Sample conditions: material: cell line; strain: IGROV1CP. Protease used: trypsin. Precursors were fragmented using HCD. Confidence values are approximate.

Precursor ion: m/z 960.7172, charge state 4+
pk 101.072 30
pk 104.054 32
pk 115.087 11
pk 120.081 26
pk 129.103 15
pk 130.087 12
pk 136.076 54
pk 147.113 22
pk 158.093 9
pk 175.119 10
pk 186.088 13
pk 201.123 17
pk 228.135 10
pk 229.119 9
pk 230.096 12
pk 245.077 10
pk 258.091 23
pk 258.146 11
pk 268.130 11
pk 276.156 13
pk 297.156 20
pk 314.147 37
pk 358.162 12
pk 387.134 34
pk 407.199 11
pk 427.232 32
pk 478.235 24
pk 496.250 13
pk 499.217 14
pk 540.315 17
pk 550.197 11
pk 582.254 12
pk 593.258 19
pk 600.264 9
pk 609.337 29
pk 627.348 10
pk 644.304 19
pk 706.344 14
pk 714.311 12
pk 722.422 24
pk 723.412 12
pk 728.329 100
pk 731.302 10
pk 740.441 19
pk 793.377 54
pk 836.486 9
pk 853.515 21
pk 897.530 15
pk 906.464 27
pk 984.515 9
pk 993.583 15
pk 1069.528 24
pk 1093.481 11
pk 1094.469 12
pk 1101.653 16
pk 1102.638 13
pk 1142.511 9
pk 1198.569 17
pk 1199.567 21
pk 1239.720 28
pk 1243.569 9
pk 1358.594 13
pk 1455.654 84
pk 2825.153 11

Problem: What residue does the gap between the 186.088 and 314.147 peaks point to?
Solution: The residue matching the gap of 128.059 is glutamine (Q), residue mass 128.059.

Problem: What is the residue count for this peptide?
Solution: 35 amino acid residues.

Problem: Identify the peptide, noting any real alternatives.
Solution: NAQLLSLISAPSTMLNPAQSDTMPC[Carbamidomethyl]EYLSLDAMEK
Match confidence: 0.99

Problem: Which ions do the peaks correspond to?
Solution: 147.113 is y(1), 276.156 is y(2), 407.199 is y(3), 478.235 is y(4), 593.258 is y(5), 706.344 is y(6), 793.377 is y(7), 906.464 is y(8), 1069.528 is y(9), 1198.569 is y(10), 1358.594 is y(11), 1455.654 is y(12), 728.329 is y(12)++, 1093.481 is y(19)++, 186.088 is b(2), 314.147 is b(3), 427.232 is b(4), 540.315 is b(5), 627.348 is b(6), 853.515 is b(8), 129.103 is y(1)-H2O, 130.087 is y(1)-NH3, 258.146 is y(2)-H2O, 609.337 is b(6)-H2O, 722.422 is b(7)-H2O, 723.412 is b(7)-NH3, 836.486 is b(8)-NH3, 993.583 is b(10)-H2O, 158.093 is a(2), 201.123 is internal-LS, 228.135 is internal-LN, 229.119 is internal-LD, 230.096 is internal-PC[Carbamidomethyl]-CO, 258.091 is internal-PC[Carbamidomethyl], 297.156 is internal-PAQ, 387.134 is internal-PC[Carbamidomethyl]E, 499.217 is internal-PAQSD, 550.197 is internal-PC[Carbamidomethyl]EY, 600.264 is internal-PAQSDT, 101.072 is imm Q, 104.054 is imm M, 136.076 is imm Y, 1199.567 is y(10) isotope

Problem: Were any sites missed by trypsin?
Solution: No, none.

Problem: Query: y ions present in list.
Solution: y1, y2, y3, y4, y5, y6, y7, y8, y9, y10, y11, y12 and y19.

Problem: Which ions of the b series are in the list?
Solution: b2, b3, b4, b5, b6 and b8.